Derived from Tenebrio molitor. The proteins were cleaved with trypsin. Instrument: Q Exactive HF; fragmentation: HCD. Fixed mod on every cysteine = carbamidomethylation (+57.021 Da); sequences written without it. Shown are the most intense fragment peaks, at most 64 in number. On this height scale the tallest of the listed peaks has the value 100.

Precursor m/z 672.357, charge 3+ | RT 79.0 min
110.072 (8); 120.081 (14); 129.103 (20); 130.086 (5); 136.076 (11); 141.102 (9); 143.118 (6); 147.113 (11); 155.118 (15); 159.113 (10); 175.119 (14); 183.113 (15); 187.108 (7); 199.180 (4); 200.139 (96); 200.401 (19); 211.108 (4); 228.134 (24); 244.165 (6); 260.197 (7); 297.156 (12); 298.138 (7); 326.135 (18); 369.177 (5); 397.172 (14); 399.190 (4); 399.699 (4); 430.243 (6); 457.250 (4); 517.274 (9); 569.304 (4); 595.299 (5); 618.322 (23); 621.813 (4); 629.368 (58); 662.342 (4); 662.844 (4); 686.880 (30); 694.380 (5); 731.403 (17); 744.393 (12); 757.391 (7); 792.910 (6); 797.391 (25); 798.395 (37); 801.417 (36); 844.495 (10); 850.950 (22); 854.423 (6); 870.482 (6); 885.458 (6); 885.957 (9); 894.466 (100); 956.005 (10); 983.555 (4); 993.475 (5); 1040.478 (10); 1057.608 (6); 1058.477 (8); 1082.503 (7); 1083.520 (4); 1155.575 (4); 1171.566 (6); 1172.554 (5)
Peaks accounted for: 175.12 [y1]; 629.37 [y12++]; 686.88 [y13++]; 744.39 [y14++]; 801.42 [y15++]; 850.95 [y16++]; 894.47 [y17++]; 228.13 [b2]; 757.39 [y7-NH3]; 870.48 [y8-NH3]; 983.56 [y9-NH3]; 885.46 [y17-H2O++]; 885.96 [y17-NH3++]; 211.11 [b2-NH3]; 297.16 [b3-H2O]; 298.14 [b3-NH3]; 200.14 [a2]; 159.11 [int(SV-CO)]; 187.11 [int(SV)]
Candidate: NISVNDDGSILITSPTGRR (0.90)
PTMs: none; Elemental formula: C83H143N27O31; Monoisotopic mass: 2014.0443 Da; Share of listed intensity explained: 52%; Neutral mass: 2014.049 Da; Order not fixed by the main ion series: N1-I2, G8-R18